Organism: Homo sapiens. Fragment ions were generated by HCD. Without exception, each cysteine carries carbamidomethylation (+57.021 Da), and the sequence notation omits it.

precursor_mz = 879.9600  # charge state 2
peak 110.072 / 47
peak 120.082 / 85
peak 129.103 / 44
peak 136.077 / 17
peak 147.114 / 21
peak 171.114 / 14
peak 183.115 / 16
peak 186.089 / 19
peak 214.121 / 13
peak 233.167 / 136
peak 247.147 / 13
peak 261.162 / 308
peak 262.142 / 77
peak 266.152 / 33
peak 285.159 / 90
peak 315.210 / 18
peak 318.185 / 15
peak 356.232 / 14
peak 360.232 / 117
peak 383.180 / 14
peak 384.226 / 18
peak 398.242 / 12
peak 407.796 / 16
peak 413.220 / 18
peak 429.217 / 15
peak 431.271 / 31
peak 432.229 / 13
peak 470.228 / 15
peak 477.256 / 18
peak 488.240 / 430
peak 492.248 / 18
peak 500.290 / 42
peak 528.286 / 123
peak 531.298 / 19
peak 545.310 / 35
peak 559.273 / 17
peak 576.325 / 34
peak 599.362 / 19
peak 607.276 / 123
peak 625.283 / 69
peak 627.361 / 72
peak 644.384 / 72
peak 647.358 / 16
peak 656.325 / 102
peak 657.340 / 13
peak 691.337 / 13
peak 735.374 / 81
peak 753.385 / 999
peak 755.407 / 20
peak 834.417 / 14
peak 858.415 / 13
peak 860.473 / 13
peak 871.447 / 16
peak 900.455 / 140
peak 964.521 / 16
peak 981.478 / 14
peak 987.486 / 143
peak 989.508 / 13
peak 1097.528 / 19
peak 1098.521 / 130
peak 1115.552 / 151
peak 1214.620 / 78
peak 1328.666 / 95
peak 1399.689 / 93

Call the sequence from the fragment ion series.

The precursor is at m/z 879.9600, its charge is 2+, and its neutral mass is 1757.905 Da.

Stepping through the y ions from the C-terminus, beginning from water plus a proton (19.018):
y1 147.114: +128.096 = K
y2 262.142: +115.028 = D
y4 488.240: +226.098 = a gap that may be E + P (this step gives no order)
y5 559.273: +71.033 = A
y6 656.325: +97.052 = P
y7 753.385: +97.060 = P
y8 900.455: +147.070 = F
y9 987.486: +87.031 = S
y10 1115.552: +128.066 = Q
y11 1214.620: +99.068 = V
y12 1328.666: +114.046 = N
y13 1399.689: +71.023 = A
Mass difference, last y ion to MH+: 359.22 = residues not identified by this step

b series, N-terminal end first, starting from the mass of a proton (1.007):
b2 261.162: +260.155 = a gap that may be F + L/I (this step gives no order)
b3 360.232: +99.070 = V
b4 431.271: +71.039 = A
b5 545.310: +114.039 = N
b6 644.384: +99.074 = V

Together the steps give [gap 260.155]VANVQSFPPA[gap 226.098]DK, with each open stretch written as its mass.

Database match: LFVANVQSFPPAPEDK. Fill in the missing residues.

LF weighs 260.152, for the gap of 260.155.
PE weighs 226.095, for the gap of 226.098.
The whole peptide comes to 1757.899 Da, against 1757.905 measured.

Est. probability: 0.99
Peak annotations: 120.082 -> immonium F, 129.103 -> y1-H2O, 147.114 -> y1, 171.114 -> internal VA, 186.089 -> internal AN, 214.121 -> internal NV, 233.167 -> a2, 247.147 -> internal FV, 261.162 -> b2, 262.142 -> y2, 266.152 -> internal PPA, 285.159 -> internal VAN, 318.185 -> internal FVA, 360.232 -> b3, 384.226 -> internal VANV, 413.220 -> internal ANVQ, 429.217 -> internal SFPP, 431.271 -> b4, 432.229 -> internal FVAN, 470.228 -> y4-H2O, 488.240 -> y4, 492.248 -> internal PPAPE, 528.286 -> b5-NH3, 545.310 -> b5, 559.273 -> y5, 607.276 -> internal PPAPED, 627.361 -> b6-NH3, 644.384 -> b6, 656.325 -> y6, 735.374 -> y7-H2O, 753.385 -> y7, 755.407 -> b7-NH3, 871.447 -> prec-NH3²⁺, 900.455 -> y8, 987.486 -> y9, 989.508 -> b9-NH3, 1097.528 -> y10-H2O, 1098.521 -> y10-NH3, 1115.552 -> y10, 1214.620 -> y11, 1328.666 -> y12, 1399.689 -> y13